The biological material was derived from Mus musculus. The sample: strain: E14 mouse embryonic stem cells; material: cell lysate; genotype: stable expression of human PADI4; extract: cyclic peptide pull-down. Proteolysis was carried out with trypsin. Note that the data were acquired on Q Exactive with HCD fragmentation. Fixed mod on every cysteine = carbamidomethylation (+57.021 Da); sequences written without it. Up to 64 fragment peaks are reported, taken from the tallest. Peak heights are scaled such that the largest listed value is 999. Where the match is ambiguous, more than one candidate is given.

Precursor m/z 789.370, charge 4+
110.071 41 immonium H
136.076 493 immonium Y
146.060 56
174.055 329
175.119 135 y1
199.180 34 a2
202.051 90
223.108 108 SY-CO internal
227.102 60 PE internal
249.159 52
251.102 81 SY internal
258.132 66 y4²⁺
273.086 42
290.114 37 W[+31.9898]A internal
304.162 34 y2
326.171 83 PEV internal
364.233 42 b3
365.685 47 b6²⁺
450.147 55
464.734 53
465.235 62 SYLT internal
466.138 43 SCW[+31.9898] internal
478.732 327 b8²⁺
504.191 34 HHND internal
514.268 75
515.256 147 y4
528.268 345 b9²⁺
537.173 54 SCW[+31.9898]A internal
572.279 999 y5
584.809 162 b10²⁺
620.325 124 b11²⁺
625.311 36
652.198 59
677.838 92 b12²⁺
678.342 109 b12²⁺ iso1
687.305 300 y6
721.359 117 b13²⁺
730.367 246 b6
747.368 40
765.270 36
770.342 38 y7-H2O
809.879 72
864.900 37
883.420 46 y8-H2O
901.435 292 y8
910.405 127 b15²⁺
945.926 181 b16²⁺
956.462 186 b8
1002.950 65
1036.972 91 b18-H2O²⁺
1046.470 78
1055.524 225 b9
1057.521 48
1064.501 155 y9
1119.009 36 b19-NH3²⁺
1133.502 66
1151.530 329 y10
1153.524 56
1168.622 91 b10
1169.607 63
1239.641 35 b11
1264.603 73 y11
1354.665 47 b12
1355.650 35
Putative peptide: LLHHNDPEVLADSCW[+31.9898]AISYLTDGPNER (very likely, 90%)
Modified residues: dioxidation on W15
Formula: C136H204N38O47S
Theoretical neutral mass: 3153.4462 Da
Matched intensity: 82%
Bonds covered: 18 of 26
Taxon: Mus musculus
Order not fixed by the main ion series: L1-H3, H4-D6, P7-E8, C14-W15, L20-T21, P24-N25